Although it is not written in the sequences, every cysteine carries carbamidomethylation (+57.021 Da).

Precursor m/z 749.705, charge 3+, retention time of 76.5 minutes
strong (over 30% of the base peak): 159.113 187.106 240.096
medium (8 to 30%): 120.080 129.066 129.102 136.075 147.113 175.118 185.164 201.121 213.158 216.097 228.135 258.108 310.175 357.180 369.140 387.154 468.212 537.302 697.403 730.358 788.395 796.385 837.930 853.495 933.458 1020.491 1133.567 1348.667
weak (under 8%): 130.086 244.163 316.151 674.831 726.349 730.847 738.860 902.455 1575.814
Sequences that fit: {"SVEQEVVQSQLSHCVNLYK": "99%"}
Modified residues: only the fixed ones; Elemental formula: C96H155N27O33S; Intensity explained: 72%; From protein: Dystrophin (Dmd, P11530); Residues: 1493-1511; Species: Rattus norvegicus; Order not fixed by the main ion series: S1-V2, S9-Q10, C14-V15, N16-L17
Ion assignments:
y1-18 129.102
y1-17 130.086
imm Y 136.075
y1 147.113
a2 159.113
b2 187.106
internal LS 201.121
internal QS 216.097
internal VQ 228.135
internal EQ-18 240.096
internal EQ 258.108
y2 310.175
b3 316.151
y4 537.302
y11(2+) 674.831
b13(2+) 726.349
y12-17(2+) 730.358
y12(2+) 738.860
y13(2+) 788.395
y14(2+) 837.930
y15(2+) 902.455
y7 933.458
y8 1020.491
y9 1133.567
y11 1348.667
y13 1575.814

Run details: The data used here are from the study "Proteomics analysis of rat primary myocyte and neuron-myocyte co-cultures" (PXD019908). The sample analysed here came from Rattus norvegicus. Proteins were cut into peptides with trypsin. The instrument was Q Exactive.